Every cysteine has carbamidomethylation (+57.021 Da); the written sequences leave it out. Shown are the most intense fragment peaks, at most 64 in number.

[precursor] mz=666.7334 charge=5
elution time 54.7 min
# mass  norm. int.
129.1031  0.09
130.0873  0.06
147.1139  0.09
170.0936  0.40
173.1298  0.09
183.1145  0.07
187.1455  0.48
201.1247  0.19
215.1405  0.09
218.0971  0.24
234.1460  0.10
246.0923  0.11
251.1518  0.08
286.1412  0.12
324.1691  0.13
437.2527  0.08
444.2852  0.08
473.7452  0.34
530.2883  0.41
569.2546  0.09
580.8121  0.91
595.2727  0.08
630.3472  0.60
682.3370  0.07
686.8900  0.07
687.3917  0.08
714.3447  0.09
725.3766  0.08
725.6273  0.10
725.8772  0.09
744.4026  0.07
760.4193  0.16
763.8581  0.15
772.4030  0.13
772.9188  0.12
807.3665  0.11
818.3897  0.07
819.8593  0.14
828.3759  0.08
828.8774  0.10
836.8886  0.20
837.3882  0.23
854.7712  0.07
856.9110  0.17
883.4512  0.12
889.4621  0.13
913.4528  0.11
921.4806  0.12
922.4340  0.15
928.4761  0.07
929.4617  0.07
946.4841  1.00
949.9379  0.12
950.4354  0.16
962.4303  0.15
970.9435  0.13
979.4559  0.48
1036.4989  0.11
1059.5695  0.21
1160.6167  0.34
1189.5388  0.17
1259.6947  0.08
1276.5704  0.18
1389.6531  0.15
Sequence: NMSVHLSPCFRDVELGDIVTIGECRPLSK
Estimated confidence: very high
Modified residues: only the fixed ones
Chemical formula: C142H233N41O45S3
Theoretical neutral mass: 3328.6366 Da
Error: -1.8 ppm
Matched intensity: 74%
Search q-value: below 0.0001
From protein: Small ribosomal subunit protein uS17 (LOC113499276, A0A7E5W4F0)
Protein positions: 106-134
Annotated peaks: y1-H2O at 129.1031 | y1-NH3 at 130.0873 | y1 at 147.1139 | internal LS-CO at 173.1298 | internal LS-H2O at 183.1145 | internal TI-CO at 187.1455 | internal LS at 201.1247 | internal TI at 215.1405 | a2 at 218.0971 | y2 at 234.1460 | b2 at 246.0923 | internal HL at 251.1518 | internal LGD at 286.1412 | internal SVH at 324.1691 | internal SVHL at 437.2527 | y4 at 444.2852 | y8^2+ at 473.7452 | y9^2+ at 530.2883 | b5 at 569.2546 | y10^2+ at 580.8121 | y11^2+ at 630.3472 | b6 at 682.3370 | y12^2+ at 686.8900 | y12^2+ 13C at 687.3917 | y13^2+ at 744.4026 | y6 at 760.4193 | b13-NH3^2+ at 763.8581 | y14^2+ at 772.9188 | b14-NH3^2+ at 828.3759 | b14-NH3^2+ 13C at 828.8774 | b14^2+ at 836.8886 | b14^2+ 13C at 837.3882 | y23^3+ at 883.4512 | y7 at 889.4621 | y8-H2O at 928.4761 | y8-NH3 at 929.4617 | y8 at 946.4841 | b17-NH3^2+ at 970.9435 | b17^2+ at 979.4559 | y9 at 1059.5695 | y10 at 1160.6167 | y11 at 1259.6947

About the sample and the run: The sample was prepared from Trichoplusia ni. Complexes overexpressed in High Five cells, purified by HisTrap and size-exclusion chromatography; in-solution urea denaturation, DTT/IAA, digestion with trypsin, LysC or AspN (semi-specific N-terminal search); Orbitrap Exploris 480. Sample conditions: strain: High Five cells; material: purified recombinant human UBR4/KCMF1/CALM1 complex with copurified insect proteins; extract: HisTrap affinity and size-exclusion purification. The proteins underwent trypsin digestion. Data were collected with HCD fragmentation on Orbitrap Exploris 480.